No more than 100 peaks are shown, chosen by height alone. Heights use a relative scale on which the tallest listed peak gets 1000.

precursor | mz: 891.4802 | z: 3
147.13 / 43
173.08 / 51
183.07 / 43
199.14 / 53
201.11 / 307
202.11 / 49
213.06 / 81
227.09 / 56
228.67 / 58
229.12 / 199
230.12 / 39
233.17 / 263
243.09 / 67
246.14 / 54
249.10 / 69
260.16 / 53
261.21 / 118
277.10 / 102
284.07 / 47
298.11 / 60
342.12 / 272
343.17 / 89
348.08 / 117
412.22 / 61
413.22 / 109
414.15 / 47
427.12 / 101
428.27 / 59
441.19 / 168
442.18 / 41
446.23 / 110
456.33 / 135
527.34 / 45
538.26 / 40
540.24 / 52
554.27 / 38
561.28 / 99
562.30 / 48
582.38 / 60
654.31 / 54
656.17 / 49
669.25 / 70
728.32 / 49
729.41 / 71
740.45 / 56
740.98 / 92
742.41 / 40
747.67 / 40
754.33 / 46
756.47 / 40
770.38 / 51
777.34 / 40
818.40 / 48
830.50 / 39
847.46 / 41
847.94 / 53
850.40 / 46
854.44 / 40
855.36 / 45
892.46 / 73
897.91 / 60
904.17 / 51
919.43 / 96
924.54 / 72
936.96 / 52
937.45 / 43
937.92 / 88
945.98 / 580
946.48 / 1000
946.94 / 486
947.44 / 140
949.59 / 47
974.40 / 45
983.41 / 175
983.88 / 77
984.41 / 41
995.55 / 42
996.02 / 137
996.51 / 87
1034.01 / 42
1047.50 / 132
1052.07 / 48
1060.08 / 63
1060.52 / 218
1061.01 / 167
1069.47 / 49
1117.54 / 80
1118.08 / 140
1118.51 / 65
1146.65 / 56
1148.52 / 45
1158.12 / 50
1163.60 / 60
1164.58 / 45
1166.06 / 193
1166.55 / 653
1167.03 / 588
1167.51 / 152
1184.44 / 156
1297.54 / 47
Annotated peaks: 201.11 -> a2 | 229.12 -> b2 | 342.12 -> b3 | 554.27 -> b5 | 654.31 -> y5 | 740.45 -> y13²⁺ | 854.44 -> y7 | 946.48 -> y17²⁺ | 949.59 -> y8-H2O | 996.02 -> y18²⁺ | 1060.52 -> y19²⁺ | 1118.08 -> y20²⁺ | 1163.60 -> y10 | 1164.58 -> y10 M+1 | 1166.55 -> y21²⁺
Interpretation: DILPDEVPTNVSQTPVLSLPERPR
Chance of being right: 99%
Formula: C117H194N32O39 | Theoretical neutral mass: 2671.4181 Da | Cleavages seen: 10 of 23 | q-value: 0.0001 | From protein: NADH-quinone oxidoreductase subunit J (Tery_1577, Q115G7) | Residues: 170-193 | Taxon: Trichodesmium erythraeum | Observed mass: 2671.419 Da | Order not fixed by the main ion series: D1-I2, P8-V11, S12-T14, P15-L17, S18-L19, P20-R24

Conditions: This sample is of Trichodesmium erythraeum IMS101 origin. Experimental condition: strain: IMS101. Peptides were produced with trypsin as the protease. Instrument for these spectra: Orbitrap Fusion. Expect fragment mass errors of up to 0.5 m/z.